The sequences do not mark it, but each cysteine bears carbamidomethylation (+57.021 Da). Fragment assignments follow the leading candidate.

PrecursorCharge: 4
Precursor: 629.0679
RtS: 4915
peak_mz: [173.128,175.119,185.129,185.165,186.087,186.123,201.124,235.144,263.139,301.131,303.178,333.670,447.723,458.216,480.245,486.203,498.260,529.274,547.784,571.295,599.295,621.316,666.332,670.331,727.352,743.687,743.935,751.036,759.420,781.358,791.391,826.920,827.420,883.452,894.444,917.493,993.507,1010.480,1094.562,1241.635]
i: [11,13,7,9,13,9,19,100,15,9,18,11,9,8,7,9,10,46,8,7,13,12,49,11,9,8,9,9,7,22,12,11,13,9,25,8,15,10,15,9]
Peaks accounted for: {"235.144": "a2", "666.332": "y5", "529.274": "y4", "894.444": "y7", "781.358": "y6", "201.124": "TV internal", "303.178": "y2", "993.507": "y8", "1094.562": "y9", "263.139": "b2", "186.087": "GQ internal", "827.420": "y14++ isotope", "175.119": "y1", "791.391": "y13++", "621.316": "y10++", "173.128": "TV-CO internal", "333.670": "y5++", "826.920": "y14++", "447.723": "y7++", "1241.635": "y10", "883.452": "y15++", "301.131": "YH internal", "751.036": "y19+++", "547.784": "y9++", "458.216": "b8-NH3++", "185.129": "LA internal"}
Best hit: YVGQYHLAGPWFTVLDHPEQR (confidence 99%)
PTMs: none; Elemental formula: C118H165N31O31; Theoretical neutral mass: 2512.2288 Da; Cleavages seen: 13 of 20; Source protein: Non-ribosomal peptide synthase (MXAN_4598, Q1D3K7); Position in protein: 1410-1430; Protein's organism: Myxococcus xanthus; Precursor neutral mass: 2512.242 Da; Residues whose order the peaks leave open: Y1-V2, G3-H6, G9-W11, P18-E19

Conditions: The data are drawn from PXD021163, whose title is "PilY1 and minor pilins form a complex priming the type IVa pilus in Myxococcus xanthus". The biological source of the sample is Myxococcus xanthus DK 1622. Proteolysis: trypsin. The spectra were recorded on Q Exactive.